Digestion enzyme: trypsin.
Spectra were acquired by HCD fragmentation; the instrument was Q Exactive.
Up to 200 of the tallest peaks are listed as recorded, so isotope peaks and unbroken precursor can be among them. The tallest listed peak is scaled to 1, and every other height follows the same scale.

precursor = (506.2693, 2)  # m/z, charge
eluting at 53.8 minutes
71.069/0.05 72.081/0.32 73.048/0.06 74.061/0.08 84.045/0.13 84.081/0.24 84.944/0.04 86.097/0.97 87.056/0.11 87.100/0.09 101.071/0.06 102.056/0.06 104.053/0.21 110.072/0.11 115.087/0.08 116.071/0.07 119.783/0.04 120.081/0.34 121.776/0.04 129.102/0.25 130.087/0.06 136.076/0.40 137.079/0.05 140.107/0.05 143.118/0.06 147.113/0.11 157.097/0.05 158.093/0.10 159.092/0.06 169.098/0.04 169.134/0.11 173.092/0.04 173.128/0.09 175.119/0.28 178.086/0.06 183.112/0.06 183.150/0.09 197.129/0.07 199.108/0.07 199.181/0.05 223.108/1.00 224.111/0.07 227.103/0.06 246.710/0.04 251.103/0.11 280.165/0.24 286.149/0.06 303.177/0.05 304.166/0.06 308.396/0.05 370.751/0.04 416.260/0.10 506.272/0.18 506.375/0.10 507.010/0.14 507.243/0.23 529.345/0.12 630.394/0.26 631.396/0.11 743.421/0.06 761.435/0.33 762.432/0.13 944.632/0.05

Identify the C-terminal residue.
Arginine, R.

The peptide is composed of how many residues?
The peptide has 8 residues.

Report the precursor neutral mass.
The m/z less the proton mass (1.00728), all multiplied by 2, is 1010.524 Da.

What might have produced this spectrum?
SYMTLLQR [confident, 99%]

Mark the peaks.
{"175.119": "y1 +R", "303.177": "y2 +Q", "416.260": "y3 +L", "529.345": "y4 +L", "630.394": "y5 +T", "761.435": "y6 +M", "251.103": "b2 +SY", "158.093": "y1-NH3", "286.149": "y2-NH3", "743.421": "y6-H2O", "223.108": "a2", "506.272": "prec++", "74.061": "immonium T", "84.045": "immonium Q-NH3", "86.097": "immonium L/I", "101.071": "immonium Q", "104.053": "immonium M", "136.076": "immonium Y", "87.100": "immonium L/I isotope", "137.079": "immonium Y isotope", "224.111": "a2 isotope", "631.396": "y5 isotope", "762.432": "y6 isotope"}

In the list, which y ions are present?
y1, y2, y3, y4, y5 and y6.